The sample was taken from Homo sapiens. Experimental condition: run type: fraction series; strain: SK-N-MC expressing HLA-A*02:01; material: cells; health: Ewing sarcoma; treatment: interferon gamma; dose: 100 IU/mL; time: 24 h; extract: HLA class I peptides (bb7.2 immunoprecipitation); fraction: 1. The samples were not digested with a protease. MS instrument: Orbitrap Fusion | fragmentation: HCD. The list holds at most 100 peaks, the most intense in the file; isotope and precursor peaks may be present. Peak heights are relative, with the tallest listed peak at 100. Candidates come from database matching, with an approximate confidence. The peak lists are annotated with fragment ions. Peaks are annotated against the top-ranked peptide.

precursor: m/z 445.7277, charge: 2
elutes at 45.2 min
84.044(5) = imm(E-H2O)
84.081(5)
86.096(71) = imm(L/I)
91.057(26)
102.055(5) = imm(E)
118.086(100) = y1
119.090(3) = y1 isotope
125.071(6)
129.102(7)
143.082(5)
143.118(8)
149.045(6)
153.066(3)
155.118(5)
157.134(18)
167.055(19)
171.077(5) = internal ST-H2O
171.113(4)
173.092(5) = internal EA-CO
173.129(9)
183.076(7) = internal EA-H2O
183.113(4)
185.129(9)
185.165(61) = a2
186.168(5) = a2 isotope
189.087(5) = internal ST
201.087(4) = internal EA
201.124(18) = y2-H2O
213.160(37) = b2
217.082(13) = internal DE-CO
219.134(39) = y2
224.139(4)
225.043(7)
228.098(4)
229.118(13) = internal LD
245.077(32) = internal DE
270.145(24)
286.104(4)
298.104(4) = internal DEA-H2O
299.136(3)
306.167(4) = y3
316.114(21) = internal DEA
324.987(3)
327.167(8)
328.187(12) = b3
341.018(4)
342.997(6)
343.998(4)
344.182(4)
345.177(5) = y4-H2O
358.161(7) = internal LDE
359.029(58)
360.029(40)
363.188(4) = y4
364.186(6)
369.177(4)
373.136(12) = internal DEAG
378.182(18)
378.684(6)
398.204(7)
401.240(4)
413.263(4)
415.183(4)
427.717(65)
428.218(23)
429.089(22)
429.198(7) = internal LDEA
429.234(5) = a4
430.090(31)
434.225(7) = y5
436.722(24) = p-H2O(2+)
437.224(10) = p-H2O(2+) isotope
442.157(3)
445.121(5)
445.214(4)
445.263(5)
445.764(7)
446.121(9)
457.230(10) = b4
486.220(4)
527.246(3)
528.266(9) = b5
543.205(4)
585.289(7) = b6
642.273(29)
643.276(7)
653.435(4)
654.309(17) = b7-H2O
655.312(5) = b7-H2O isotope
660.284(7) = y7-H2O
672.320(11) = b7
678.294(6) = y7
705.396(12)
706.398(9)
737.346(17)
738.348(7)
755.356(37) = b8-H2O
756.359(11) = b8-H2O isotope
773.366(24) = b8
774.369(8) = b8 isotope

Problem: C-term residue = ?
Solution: Valine, written V.

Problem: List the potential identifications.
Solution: VLDEAGSTV
ID confidence: high, 99%
Competing matches: none

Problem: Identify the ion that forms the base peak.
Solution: The ion y1 accounts for m/z 118.086: the last residue (V), charge 1+.

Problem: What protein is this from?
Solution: DDB1- and CUL4-associated factor 1 (DCAF1, Q9Y4B6), residues 646 to 654.

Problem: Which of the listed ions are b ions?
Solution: b2, b3, b4, b5, b6, b7 and b8.